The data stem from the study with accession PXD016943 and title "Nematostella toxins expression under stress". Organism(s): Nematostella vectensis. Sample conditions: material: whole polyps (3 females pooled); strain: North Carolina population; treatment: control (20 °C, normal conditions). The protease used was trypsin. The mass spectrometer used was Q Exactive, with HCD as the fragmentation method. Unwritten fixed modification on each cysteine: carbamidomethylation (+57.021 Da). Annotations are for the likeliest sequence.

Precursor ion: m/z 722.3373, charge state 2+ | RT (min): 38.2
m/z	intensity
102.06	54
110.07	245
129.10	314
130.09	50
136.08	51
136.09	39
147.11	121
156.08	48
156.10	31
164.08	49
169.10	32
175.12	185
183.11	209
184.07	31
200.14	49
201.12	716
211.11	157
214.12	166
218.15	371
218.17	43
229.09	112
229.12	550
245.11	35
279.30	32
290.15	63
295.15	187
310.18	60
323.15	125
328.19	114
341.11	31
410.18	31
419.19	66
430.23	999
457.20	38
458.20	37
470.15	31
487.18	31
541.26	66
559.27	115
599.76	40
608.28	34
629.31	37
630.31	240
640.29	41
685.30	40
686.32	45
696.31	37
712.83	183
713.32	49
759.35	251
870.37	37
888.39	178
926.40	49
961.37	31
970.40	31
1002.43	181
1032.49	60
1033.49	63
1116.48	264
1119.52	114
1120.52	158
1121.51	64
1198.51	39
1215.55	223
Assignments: 147.11 = y1, 218.15 = y2, 430.23 = y4, 559.27 = y5, 630.31 = y6, 759.35 = y7, 888.39 = y8, 1002.43 = y9, 1116.48 = y10, 1215.55 = y11, 608.28 = y11(2+), 229.12 = b2, 328.19 = b3, 129.10 = y1-18, 130.09 = y1-17, 200.14 = y2-18, 541.26 = y5-18, 1198.51 = y11-17, 599.76 = y11-17(2+), 211.11 = b2-18, 310.18 = b3-18, 102.06 = a1, 201.12 = a2, 713.32 = precursor-18(2+), 214.12 = VN internal, 229.09 = NN internal, 457.20 = VNNE internal, 487.18 = NNEE internal
Match: EVVNNEEAEPDAK [0.99]
Formula: C59H94N16O26
Precursor error: +5.2 ppm
Explained intensity: 68%
Bonds covered: 10 of 12
Protein: DNA polymerase epsilon subunit 3 (NEMVEDRAFT_v1g170236, A7SG28)
Residues: 112-124
Taxon: Nematostella vectensis
Measured neutral mass: 1442.660 Da